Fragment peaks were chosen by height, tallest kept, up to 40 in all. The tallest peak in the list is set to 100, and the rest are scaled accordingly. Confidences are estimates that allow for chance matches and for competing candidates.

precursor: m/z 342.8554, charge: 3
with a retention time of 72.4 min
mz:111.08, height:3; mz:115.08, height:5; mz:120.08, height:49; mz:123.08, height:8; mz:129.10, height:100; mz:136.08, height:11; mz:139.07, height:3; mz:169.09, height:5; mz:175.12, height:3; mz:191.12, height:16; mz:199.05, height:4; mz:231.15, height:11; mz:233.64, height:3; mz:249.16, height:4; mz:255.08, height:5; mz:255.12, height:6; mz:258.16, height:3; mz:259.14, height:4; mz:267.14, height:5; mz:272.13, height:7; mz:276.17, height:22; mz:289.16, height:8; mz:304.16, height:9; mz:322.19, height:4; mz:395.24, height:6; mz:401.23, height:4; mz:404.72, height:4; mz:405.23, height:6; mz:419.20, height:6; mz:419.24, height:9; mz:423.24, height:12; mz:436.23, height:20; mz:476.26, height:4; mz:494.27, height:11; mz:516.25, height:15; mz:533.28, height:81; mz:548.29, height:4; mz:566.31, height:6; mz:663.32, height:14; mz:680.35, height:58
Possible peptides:
#1 AFKFPFRN (99%)
PTMs: none
Formula: C51H71N13O10
Calculated mass: 1025.5447 Da
Error: -0.3 ppm
Share of listed intensity explained: 61%
Bonds covered: 5 of 7
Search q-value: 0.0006
Precursor neutral mass: 1025.544 Da
Residues whose order the peaks leave open: A1-F2, R7-N8
Assigned peaks:
mz:111.08, height:3, annotation:unassigned; mz:115.08, height:5, annotation:unassigned; mz:120.08, height:49, annotation:F immonium; mz:123.08, height:8, annotation:unassigned; mz:129.10, height:100, annotation:unassigned; mz:136.08, height:11, annotation:unassigned; mz:139.07, height:3, annotation:unassigned; mz:169.09, height:5, annotation:unassigned; mz:175.12, height:3, annotation:unassigned; mz:191.12, height:16, annotation:a(2); mz:199.05, height:4, annotation:unassigned; mz:231.15, height:11, annotation:unassigned; mz:233.64, height:3, annotation:unassigned; mz:249.16, height:4, annotation:unassigned; mz:255.08, height:5, annotation:unassigned; mz:255.12, height:6, annotation:unassigned; mz:258.16, height:3, annotation:unassigned; mz:259.14, height:4, annotation:unassigned; mz:267.14, height:5, annotation:y(4)++; mz:272.13, height:7, annotation:y(2)-NH3; mz:276.17, height:22, annotation:internal FK; mz:289.16, height:8, annotation:y(2); mz:304.16, height:9, annotation:unassigned; mz:322.19, height:4, annotation:unassigned; mz:395.24, height:6, annotation:unassigned; mz:401.23, height:4, annotation:internal PFR; mz:404.72, height:4, annotation:y(6)++; mz:405.23, height:6, annotation:unassigned; mz:419.20, height:6, annotation:y(3)-NH3; mz:419.24, height:9, annotation:unassigned; mz:423.24, height:12, annotation:internal FKF; mz:436.23, height:20, annotation:y(3); mz:476.26, height:4, annotation:b(4)-H2O; mz:494.27, height:11, annotation:b(4); mz:516.25, height:15, annotation:y(4)-NH3; mz:533.28, height:81, annotation:y(4); mz:548.29, height:4, annotation:internal FPFR; mz:566.31, height:6, annotation:unassigned; mz:663.32, height:14, annotation:y(5)-NH3; mz:680.35, height:58, annotation:y(5)

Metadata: Peptides were generated by digestion with trypsin. Instrument | Q Exactive HF.